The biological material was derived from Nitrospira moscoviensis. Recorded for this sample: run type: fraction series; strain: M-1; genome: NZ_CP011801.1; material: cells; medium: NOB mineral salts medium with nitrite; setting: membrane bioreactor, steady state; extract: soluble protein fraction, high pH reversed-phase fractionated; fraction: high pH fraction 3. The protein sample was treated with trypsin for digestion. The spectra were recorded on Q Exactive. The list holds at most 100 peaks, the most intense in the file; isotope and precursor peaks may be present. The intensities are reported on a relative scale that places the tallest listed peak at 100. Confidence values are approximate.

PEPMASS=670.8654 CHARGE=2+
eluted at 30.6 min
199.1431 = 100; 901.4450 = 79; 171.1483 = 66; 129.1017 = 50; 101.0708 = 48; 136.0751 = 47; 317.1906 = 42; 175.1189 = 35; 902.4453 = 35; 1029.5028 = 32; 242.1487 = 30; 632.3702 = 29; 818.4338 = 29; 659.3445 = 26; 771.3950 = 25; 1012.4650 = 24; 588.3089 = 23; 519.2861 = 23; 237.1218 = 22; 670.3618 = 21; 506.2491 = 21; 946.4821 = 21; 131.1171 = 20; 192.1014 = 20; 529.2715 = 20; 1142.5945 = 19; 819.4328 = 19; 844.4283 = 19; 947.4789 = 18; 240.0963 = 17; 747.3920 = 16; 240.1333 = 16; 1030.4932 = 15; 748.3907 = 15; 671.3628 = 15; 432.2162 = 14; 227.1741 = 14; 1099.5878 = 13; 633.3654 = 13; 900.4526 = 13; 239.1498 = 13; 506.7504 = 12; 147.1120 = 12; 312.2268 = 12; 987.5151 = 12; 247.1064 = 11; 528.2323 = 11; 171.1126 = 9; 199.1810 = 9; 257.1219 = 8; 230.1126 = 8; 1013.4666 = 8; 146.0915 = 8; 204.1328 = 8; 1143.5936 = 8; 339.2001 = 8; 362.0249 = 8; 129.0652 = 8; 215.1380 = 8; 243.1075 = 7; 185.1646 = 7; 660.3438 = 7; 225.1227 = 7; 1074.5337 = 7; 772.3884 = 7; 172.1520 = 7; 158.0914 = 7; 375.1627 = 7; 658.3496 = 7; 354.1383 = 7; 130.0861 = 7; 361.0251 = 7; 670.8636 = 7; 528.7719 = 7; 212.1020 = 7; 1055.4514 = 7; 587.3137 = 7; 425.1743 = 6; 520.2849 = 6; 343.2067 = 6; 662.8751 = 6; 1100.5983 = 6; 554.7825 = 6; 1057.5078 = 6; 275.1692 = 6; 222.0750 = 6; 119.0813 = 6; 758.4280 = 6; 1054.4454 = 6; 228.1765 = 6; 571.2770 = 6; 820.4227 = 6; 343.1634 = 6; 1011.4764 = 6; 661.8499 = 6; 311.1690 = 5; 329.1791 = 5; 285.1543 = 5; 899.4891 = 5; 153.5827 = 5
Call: VVIQGGQAGVN(+0.98)AAR
Confidence: 0.99
Modifications: deamidation on N11; Theoretical neutral mass: 1339.7208 Da; Error: -3.4 ppm; Intensity explained: 41%; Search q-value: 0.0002; Taxon: Nitrospira moscoviensis; Precursor neutral mass: 1339.716 Da; Order not shown by the fragments: G6-Q7, G9-V10
Peak annotations: 199.1431 b2, 901.4450 y10, 171.1483 a2, 101.0708 immonium Q, 317.1906 y3, 175.1189 y1, 902.4453 y10 13C, 1029.5028 y11, 659.3445 y7, 1012.4650 y11-NH3, 588.3089 y6, 1142.5945 y12, 844.4283 y9, 432.2162 y4, 312.2268 b3, 257.1219 int(GQA), 1013.4666 y11-NH3 13C, 1143.5936 y12 13C, 243.1075 int(QGG), 660.3438 y7 13C, 172.1520 a2 13C, 158.0914 y1-NH3, 670.8636 prec++, 571.2770 y6-NH3, 661.8499 prec-H2O++